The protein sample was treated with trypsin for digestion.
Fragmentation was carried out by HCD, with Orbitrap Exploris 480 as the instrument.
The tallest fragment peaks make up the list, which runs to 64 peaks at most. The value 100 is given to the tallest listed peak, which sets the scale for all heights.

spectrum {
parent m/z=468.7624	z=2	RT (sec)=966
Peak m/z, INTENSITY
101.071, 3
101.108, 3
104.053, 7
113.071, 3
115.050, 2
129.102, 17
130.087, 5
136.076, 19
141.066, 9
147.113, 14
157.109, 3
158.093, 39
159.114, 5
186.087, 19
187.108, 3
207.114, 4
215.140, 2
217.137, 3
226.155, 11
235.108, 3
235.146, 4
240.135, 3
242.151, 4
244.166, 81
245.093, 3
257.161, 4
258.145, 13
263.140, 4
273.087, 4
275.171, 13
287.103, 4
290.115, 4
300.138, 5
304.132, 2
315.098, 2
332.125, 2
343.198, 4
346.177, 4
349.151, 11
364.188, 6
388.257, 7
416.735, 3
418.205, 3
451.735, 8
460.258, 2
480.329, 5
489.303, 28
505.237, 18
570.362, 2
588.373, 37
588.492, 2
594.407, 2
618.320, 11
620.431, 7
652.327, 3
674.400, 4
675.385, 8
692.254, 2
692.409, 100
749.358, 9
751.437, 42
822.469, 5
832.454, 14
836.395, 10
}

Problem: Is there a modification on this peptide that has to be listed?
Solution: No modifications to list.

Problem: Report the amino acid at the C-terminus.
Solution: The residue is lysine (K).

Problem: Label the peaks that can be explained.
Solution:
147.113	y1 +K
275.171	y2 +Q
388.257	y3 +I
489.303	y4 +T
588.373	y5 +V
751.437	y6 +Y
822.469	y7 +A
186.087	b2 +NA
349.151	b3 +Y
129.102	y1-H2O
130.087	y1-NH3
257.161	y2-H2O
258.145	y2-NH3
570.362	y5-H2O
332.125	b3-NH3
158.093	a2
343.198	internal TIQ
346.177	internal YVT-H2O
364.188	internal YVT
101.071	imm(Q)
101.108	imm(K)
136.076	imm(Y)

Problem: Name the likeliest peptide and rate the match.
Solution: NAYVTIQK (0.99)
Likely also present: VSMLSGGER (2+), giving b2 187.108, y4 418.205, y5 505.237, y6 618.320, y7 749.358, y8 836.395